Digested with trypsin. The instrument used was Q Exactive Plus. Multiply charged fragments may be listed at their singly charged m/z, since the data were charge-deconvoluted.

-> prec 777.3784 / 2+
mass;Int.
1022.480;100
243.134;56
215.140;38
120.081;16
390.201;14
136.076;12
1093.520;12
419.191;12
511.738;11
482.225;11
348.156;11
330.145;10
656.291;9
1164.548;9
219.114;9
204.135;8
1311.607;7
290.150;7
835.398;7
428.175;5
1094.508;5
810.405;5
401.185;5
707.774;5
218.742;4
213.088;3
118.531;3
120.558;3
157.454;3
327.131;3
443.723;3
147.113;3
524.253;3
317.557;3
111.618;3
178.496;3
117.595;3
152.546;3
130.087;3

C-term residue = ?
K = lysine.

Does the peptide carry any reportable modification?
No, none to report.

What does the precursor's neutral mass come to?
1552.742 Da, found by subtracting 1.00728 from the m/z and multiplying the difference by 2.

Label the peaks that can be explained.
{"y1 +K": 147.113, "y2 +G": 204.135, "y4 +DY": 482.225, "y7 +NTI": 810.405, "y9 +PD": 1022.480, "y9 2+": 511.738, "y10 +A": 1093.520, "y11 +A": 1164.548, "y12 +F": 1311.607, "b2 +IE": 243.134, "b3 +F": 390.201, "y1-NH3": 130.087, "a2": 215.140, "int(PD)": 213.088, "int(FA)": 219.114, "int(FAA)": 290.150, "int(PDN)": 327.131, "int(EFA-H2O)": 330.145, "int(EFA)": 348.156, "int(EFAA)": 419.191, "int(PDNT)": 428.175, "int(PDNTID)": 656.291, "imm F": 120.081, "imm Y": 136.076}

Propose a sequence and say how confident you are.
IEFAAPDNTIDYGK 99%